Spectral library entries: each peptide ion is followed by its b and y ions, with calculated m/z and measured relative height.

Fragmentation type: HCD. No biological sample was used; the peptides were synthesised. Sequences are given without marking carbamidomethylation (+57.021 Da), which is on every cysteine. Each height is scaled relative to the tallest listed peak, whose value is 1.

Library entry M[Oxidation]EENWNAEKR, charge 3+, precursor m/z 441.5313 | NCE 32
• 152.111;0.030 (y2(2+))
• 175.119;0.430 (y1)
• 252.150;0.190 (y4(2+))
• 277.085;0.130 (b2)
• 303.214;0.650 (y2)
• 309.172;0.150 (y5(2+))
• 402.212;0.180 (y6(2+))
• 406.128;0.080 (b3)
• 432.257;0.470 (y3)
• 459.233;0.190 (y7(2+))
• 503.294;1.000 (y4)
• 520.171;0.060 (b4)
• 523.754;0.160 (y8(2+))
• 588.276;0.090 (y9(2+))
• 617.337;0.730 (y5)
• 706.250;0.040 (b5)
• 803.416;0.170 (y6)
• 917.459;0.050 (y7)

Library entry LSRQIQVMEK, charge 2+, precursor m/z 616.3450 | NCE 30
• 147.113;1.000 (y1)
• 276.155;0.500 (y2)
• 363.716;0.250 (b6(2+))
• 407.196;0.500 (y3)
• 413.251;0.250 (b7(2+))
• 506.264;0.125 (y4)
• 726.426;0.625 (b6)
• 825.494;0.750 (b7)
• 875.466;0.250 (y7)
• 956.535;0.750 (b8)
• 1085.577;0.625 (b9)

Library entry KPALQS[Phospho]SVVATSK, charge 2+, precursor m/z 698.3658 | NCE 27
• 147.113;0.320 (y1)
• 226.155;1.000 (b2)
• 234.145;0.460 (y2)
• 297.192;0.090 (b3)
• 335.193;0.480 (y3)
• 406.230;0.410 (y4)
• 410.276;0.170 (b4)
• 505.298;0.280 (y5)
• 538.335;0.110 (b5)
• 634.318;0.800 (y12(2+))
• 691.398;0.180 (y7)
• 858.397;0.180 (y8)
• 891.434;0.230 (b8)
• 990.502;0.250 (b9)
• 1061.539;0.190 (b10)
• 1099.539;0.170 (y10)
• 1170.577;0.730 (y11)
• 1267.629;0.200 (y12)

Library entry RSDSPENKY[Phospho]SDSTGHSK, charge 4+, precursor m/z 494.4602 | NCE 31
• 147.113;0.030 (y1)
• 186.106;0.020 (y3(2+))
• 214.616;0.050 (y4(2+))
• 234.145;0.140 (y2)
• 244.140;0.010 (b2)
• 265.140;0.080 (y5(2+))
• 272.130;0.040 (b5(2+))
• 308.656;0.180 (y6(2+))
• 336.651;0.010 (b6(2+))
• 359.167;0.440 (b3)
• 371.204;0.070 (y3)
• 428.225;0.280 (y4)
• 435.182;0.040 (y11(3+))
• 446.199;1.000 (b4)
• 510.547;0.140 (y13(3+))
• 529.273;0.220 (y5)
• 531.200;0.040 (y9(2+))
• 539.558;0.030 (y14(3+))
• 579.235;0.080 (b9(2+))
• 595.248;0.110 (y10(2+))
• 610.243;0.010 (b16(3+))
• 622.751;0.070 (b10(2+))
• 652.269;0.200 (y11(2+))
• 672.295;0.260 (b6)
• 680.264;0.430 (b11(2+))
• 716.791;0.060 (y12(2+))
• 723.780;0.050 (b12(2+))
• 731.332;0.040 (y7)
• 765.317;0.090 (y13(2+))
• 786.338;0.100 (b7)
• 818.364;0.050 (y8)
• 1061.394;0.050 (y9)

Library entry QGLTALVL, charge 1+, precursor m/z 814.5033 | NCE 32
• 186.087;0.364 (b2)
• 231.170;0.182 (y2)
• 299.171;1.000 (b3)
• 400.219;0.386 (b4)
• 471.256;0.909 (b5)
• 584.340;0.909 (b6)
• 683.409;0.341 (b7)

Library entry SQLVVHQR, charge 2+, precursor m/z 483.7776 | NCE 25
• 175.119;0.080 (y1)
• 216.098;1.000 (b2)
• 270.156;0.030 (y4(2+))
• 303.178;0.140 (y2)
• 319.690;0.030 (y5(2+))
• 329.182;0.560 (b3)
• 376.232;0.360 (y6(2+))
• 428.250;0.180 (b4)
• 440.236;0.400 (y3)
• 527.319;0.050 (b5)
• 539.305;0.790 (y4)
• 638.373;0.800 (y5)
• 664.378;0.050 (b6)
• 751.457;0.980 (y6)
• 792.436;0.040 (b7)

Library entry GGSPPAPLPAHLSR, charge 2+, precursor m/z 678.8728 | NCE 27
• 175.119;0.020 (y1)
• 262.151;0.030 (y2)
• 299.135;0.020 (b4)
• 375.235;0.020 (y3)
• 396.188;0.010 (b5)
• 445.764;0.010 (y8(2+))
• 467.225;0.120 (b6)
• 529.809;0.030 (y10(2+))
• 578.335;1.000 (y11(2+))
• 621.851;0.040 (y12(2+))
• 677.362;0.030 (b8)
• 680.384;0.100 (y6)
• 890.521;0.300 (y8)
• 961.558;0.040 (y9)
• 1058.611;0.190 (y10)
• 1155.663;0.010 (y11)

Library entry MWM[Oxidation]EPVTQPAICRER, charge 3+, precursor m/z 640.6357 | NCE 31
• 175.119;0.090 (y1)
• 318.127;0.180 (b2)
• 451.237;0.040 (y7(2+))
• 465.162;0.060 (b3)
• 515.267;0.010 (y8(2+))
• 565.790;0.070 (y9(2+))
• 594.205;0.020 (b4)
• 615.325;0.040 (y10(2+))
• 663.851;1.000 (y11(2+))
• 728.372;0.470 (y12(2+))
• 801.890;0.580 (y13(2+))
• 894.930;0.070 (y14(2+))
• 901.467;0.040 (y7)

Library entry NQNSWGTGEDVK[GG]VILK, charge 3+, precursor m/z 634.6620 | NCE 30
• 147.113;1.000 (y1)
• 243.109;0.920 (b2)
• 260.197;0.750 (y2)
• 357.152;0.120 (b3)
• 357.747;0.100 (y5(2+))
• 373.281;0.430 (y3)
• 407.281;0.280 (y6(2+))
• 444.184;0.200 (b4)
• 464.795;0.200 (y7(2+))
• 472.349;0.540 (y4)
• 557.827;0.250 (y9(2+))
• 608.351;0.230 (y10(2+))
• 630.263;0.090 (b5)
• 636.862;0.730 (y11(2+))
• 714.487;0.870 (y5)
• 729.901;0.460 (y12(2+))
• 773.417;0.460 (y13(2+))
• 813.556;0.240 (y6)
• 830.439;0.390 (y14(2+))
• 894.468;0.110 (y15(2+))
• 928.583;0.610 (y7)
• 1057.625;0.290 (y8)
• 1114.647;0.490 (y9)
• 1215.694;0.150 (y10)
• 1272.716;0.450 (y11)

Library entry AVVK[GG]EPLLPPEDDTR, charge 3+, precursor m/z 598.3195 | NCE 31
• 171.113;0.140 (b2)
• 175.119;0.040 (y1)
• 270.181;0.030 (b3)
• 276.167;0.310 (y2)
• 366.662;0.140 (y6(2+))
• 391.194;0.040 (y3)
• 415.188;1.000 (y7(2+))
• 506.221;0.040 (y4)
• 512.319;0.020 (b4)
• 635.263;0.060 (y5)
• 641.362;0.050 (b5)
• 644.369;0.030 (b11(2+))
• 732.316;0.500 (y6)
• 738.414;0.010 (b6)
• 762.389;0.010 (y12(2+))
• 829.369;0.770 (y7)
• 851.499;0.170 (b7)
• 942.453;0.040 (y8)
• 964.583;0.210 (b8)
• 1152.589;0.070 (y10)
• 1281.632;0.020 (y11)